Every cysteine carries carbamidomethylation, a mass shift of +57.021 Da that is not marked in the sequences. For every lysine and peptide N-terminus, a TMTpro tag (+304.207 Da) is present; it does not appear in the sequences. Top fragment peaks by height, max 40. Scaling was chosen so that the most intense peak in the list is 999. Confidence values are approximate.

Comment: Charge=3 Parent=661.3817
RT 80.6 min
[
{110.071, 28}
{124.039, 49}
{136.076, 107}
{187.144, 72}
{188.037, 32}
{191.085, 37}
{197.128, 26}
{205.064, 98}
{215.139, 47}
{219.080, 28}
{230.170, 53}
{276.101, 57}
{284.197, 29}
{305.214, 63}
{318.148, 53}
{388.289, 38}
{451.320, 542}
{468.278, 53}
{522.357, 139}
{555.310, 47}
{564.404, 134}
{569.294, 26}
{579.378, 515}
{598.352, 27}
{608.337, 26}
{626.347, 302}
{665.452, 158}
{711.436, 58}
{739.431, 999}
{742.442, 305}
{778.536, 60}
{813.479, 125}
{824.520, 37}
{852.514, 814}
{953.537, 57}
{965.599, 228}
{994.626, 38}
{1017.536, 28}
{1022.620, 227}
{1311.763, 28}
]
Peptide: YSALILGM[Oxidation]AYGAK
Confidence in the match: almost certain
Elemental formula: C79[13C]14H150N16[15N]4O24S
Calculated mass: 1981.1204 Da
Order not shown by the fragments: none
Identified fragments:
136.076 → Y immonium
191.085 → int. M[Oxidation]A-CO
205.064 → int. GM[Oxidation]
219.080 → int. M[Oxidation]A
276.101 → int. GM[Oxidation]A
284.197 → int. ILG
305.214 → whole tag
318.148 → int. LGM[Oxidation]
451.320 → y1
468.278 → b1
522.357 → y2
555.310 → b2
579.378 → y3
598.352 → a3
608.337 → b3-H2O
626.347 → b3
711.436 → a4
739.431 → b4
742.442 → y4
813.479 → y5
824.520 → a5
852.514 → b5
953.537 → y7-CH4SO
965.599 → b6
994.626 → a7
1017.536 → y7
1022.620 → b7

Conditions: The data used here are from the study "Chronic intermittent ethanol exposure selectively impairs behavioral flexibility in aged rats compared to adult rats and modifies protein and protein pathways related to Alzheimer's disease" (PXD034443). The sample originates from Rattus norvegicus. Experimental condition: material: hippocampus; time: young adult (8 weeks old at start); tmt mix: ethanol gavage and water gavage rats; fraction: 21. Digestion protease: trypsin. MS instrument: Q Exactive HF.